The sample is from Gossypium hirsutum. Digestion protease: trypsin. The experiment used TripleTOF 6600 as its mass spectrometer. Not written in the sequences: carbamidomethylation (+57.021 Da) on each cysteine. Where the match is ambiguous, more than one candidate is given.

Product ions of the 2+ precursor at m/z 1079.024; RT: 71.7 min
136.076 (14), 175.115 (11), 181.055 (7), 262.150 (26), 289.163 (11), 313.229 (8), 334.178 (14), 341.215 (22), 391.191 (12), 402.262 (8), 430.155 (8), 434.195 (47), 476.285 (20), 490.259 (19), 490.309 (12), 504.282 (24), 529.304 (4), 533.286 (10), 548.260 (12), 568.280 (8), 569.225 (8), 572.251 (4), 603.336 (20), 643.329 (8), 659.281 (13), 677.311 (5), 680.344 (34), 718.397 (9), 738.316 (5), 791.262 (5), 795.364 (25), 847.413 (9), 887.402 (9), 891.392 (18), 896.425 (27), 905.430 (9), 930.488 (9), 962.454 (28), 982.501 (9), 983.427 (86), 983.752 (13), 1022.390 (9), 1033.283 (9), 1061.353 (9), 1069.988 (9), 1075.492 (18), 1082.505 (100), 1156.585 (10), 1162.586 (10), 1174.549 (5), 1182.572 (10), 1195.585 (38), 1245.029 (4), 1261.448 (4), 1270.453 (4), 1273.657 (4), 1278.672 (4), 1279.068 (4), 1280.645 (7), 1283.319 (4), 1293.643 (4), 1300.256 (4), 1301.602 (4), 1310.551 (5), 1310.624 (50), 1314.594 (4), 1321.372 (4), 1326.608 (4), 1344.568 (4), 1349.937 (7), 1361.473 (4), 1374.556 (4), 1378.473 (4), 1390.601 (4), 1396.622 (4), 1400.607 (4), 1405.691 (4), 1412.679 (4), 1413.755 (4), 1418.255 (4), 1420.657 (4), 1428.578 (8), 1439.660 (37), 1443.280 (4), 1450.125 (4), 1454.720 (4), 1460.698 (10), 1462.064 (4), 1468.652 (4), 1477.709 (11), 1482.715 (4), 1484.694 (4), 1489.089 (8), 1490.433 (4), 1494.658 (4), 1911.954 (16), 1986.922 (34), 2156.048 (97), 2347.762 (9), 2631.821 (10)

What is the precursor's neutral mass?
It is 2156.033 Da, since (m/z − 1.00728) × 2 gives that value.

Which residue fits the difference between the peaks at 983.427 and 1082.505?
The separation is 99.078, consistent with valine (V) at residue mass 99.068.

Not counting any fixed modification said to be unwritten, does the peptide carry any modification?
No, nothing to report.

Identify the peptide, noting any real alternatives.
1) GILGYVDEDLVSTDFVGDSR	99%

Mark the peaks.
- 1082.505: y10
- 983.427: y9
- 1310.624: y12
- 434.195: y4
- 1195.585: y11
- 1439.660: y13
- 1986.922: y18
- 680.344: y6
- 962.454: b9
- 896.425: y8
- 262.150: y2
- 795.364: y7
- 504.282: b5
- 341.215: b4
- 476.285: a5
- 136.076: immonium Y
- 1477.709: b14
- 1156.585: b11-H2O
- 847.413: b8

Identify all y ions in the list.
y2, y4, y6, y7, y8, y9, y10, y11, y12, y13 and y18.

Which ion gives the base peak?
Ion y10 is the peak at m/z 1082.505: the last 10 residues (VSTDFVGDSR), charge 1+.